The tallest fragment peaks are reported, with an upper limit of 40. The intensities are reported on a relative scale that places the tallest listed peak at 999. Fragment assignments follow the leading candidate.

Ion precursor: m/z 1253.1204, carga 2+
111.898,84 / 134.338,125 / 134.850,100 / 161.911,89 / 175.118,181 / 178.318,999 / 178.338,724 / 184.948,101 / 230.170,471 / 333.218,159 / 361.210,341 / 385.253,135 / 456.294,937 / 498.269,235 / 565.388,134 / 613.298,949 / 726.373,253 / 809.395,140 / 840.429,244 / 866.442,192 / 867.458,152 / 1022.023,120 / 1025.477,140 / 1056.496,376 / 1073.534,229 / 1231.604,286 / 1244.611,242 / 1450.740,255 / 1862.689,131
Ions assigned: 175.118 is y1 | 385.253 is y3 | 456.294 is y4 | 866.442 is y8 | 361.210 is b1 | 498.269 is b2 | 613.298 is b3 | 726.373 is b4 | 840.429 is b5 | 1056.496 is b7 | 1025.477 is b16^2 | 333.218 is a1 | 1244.611 is p-NH3^2 | 230.170 is tag ion
Peptide: [TMT6plex]-MHDLNTDQENLVGTHDAPIR (99%)
PTMs: a TMT 6/10/11-plex tag on the N-terminus | Chemical formula: C102[13C]4H170N31[15N]O36S | From protein: Mitotic checkpoint protein BUB3 (BUB3, O43684) | Location: 81-100 | Organism: Homo sapiens | Precursor neutral mass: 2504.226 Da | Residues the ladder does not order: T6-D7, Q8-V12, G13-D16, P18-I19

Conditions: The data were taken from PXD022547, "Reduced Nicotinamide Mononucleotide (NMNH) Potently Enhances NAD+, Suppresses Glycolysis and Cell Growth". The sample was sourced from Homo sapiens. The sample: material: cultured cells. The digest was prepared with trypsin. The instrument was Orbitrap Fusion Lumos, and the fragmentation method was HCD.